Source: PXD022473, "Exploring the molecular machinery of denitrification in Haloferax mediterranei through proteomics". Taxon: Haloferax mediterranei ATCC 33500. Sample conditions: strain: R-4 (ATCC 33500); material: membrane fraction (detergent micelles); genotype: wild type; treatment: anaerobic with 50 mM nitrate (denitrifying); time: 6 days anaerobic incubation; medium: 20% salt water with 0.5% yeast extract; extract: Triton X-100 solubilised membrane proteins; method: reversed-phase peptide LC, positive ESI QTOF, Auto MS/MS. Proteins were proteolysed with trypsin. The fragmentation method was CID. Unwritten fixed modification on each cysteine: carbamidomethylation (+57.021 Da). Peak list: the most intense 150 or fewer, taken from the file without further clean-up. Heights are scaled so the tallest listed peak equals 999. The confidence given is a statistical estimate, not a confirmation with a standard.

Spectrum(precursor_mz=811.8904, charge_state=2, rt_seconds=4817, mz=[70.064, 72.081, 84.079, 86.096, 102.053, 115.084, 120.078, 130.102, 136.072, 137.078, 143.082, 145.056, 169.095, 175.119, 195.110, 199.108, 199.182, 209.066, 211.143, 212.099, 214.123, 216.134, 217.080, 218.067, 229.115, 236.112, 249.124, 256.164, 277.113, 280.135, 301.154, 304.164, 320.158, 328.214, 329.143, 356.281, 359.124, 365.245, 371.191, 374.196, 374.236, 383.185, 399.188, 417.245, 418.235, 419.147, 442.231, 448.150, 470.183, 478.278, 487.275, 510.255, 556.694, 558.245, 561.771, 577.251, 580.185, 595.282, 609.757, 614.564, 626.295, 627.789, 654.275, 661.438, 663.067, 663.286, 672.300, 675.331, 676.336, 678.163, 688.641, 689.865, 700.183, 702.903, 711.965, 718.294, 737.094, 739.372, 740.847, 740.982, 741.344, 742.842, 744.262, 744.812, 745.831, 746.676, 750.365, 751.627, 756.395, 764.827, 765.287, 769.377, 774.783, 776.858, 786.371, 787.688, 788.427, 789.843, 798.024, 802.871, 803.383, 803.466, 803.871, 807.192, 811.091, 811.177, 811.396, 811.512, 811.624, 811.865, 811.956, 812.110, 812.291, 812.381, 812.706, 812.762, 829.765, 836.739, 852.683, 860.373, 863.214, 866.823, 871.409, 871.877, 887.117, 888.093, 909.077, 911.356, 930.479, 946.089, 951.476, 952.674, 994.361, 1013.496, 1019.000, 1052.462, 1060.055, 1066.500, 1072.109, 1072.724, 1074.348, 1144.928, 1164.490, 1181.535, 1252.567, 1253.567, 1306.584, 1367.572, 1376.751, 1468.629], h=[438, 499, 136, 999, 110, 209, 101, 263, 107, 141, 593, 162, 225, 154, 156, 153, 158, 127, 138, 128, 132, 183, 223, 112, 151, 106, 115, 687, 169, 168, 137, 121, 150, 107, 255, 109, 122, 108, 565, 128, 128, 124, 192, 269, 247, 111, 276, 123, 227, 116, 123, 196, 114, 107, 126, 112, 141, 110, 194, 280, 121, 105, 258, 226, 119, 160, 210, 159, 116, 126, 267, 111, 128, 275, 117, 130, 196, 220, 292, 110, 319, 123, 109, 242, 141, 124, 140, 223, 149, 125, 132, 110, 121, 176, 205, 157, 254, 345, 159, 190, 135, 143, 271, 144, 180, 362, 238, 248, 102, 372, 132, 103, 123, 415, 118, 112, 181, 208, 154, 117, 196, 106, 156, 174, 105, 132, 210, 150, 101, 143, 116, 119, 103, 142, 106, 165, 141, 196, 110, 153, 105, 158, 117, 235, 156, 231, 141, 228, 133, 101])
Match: AALDADDYLEELER
Probability correct: 90%
Modifications: none
Elemental formula: C69H107N17O28
Calculated mass: 1621.7471 Da
Mass error: +11.8 ppm
Explained intensity: 24%
Bonds covered: 11 of 13
Protein match: Thioredoxin reductase (trxB, I3R3N7)
Protein positions: 325-338
Organism: Haloferax mediterranei
Measured neutral mass: 1621.766 Da
Peaks accounted for:
| m/z | ion |
|---|---|
| 175.119 | y1+ |
| 304.164 | y2+ |
| 417.245 | y3+ |
| 675.331 | y5+ |
| 788.427 | y6+ |
| 951.476 | y7+ |
| 1066.500 | y8+ |
| 1181.535 | y9+ |
| 1252.567 | y10+ |
| 1367.572 | y11+ |
| 740.847 | y12++ |
| 143.082 | b2+ |
| 256.164 | b3+ |
| 371.191 | b4+ |
| 442.231 | b5+ |
| 1164.490 | y9-NH3+ |
| 654.275 | b7-H2O+ |
| 802.871 | precursor-H2O++ |
| 803.383 | precursor-NH3++ |
| 86.096 | imm L/I |
| 676.336 | y5+ isotope |
| 741.344 | y12++ isotope |
| 1253.567 | y10+ isotope |